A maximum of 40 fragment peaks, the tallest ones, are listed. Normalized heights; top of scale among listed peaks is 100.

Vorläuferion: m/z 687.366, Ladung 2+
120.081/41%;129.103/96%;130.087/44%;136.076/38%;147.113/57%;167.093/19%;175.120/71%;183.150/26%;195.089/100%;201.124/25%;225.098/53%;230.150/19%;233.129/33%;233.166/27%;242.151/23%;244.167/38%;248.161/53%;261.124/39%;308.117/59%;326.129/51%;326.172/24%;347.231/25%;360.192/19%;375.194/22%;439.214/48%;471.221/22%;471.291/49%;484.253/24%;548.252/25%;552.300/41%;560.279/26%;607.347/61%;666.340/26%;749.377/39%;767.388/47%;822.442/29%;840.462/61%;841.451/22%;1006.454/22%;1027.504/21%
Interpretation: HGMLINTPYVTK - 0.99
Chemical formula: C62H100N16O17S
Calculated monoisotopic mass: 1372.7173 Da
Backbone bonds with an ion: 9 of 11
Measured neutral mass: 1372.717 Da
Specificity: one end was not made by the enzyme
Matched peaks: {"y(1)-H2O": 129.103, "y(1)-NH3": 130.087, "Y immonium": 136.076, "y(1)": 147.113, "a(2)": 167.093, "b(2)": 195.089, "VT internal": 201.124, "y(2)-H2O": 230.150, "PY-CO internal": 233.129, "y(2)": 248.161, "PY internal": 261.124, "b(3)-H2O": 308.117, "b(3)": 326.129, "y(3)": 347.231, "PYV internal": 360.192, "b(7)-H2O++": 375.194, "b(4)": 439.214, "b(5)": 552.300, "y(5)": 607.347, "b(6)": 666.340, "b(7)-H2O": 749.377, "b(7)": 767.388, "y(7)": 822.442, "b(9)": 1027.504}

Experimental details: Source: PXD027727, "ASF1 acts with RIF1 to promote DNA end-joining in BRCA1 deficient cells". Origin (species): Homo sapiens. Peptides were generated by digestion with trypsin. Mass spectrometer Q Exactive HF, fragmentation HCD.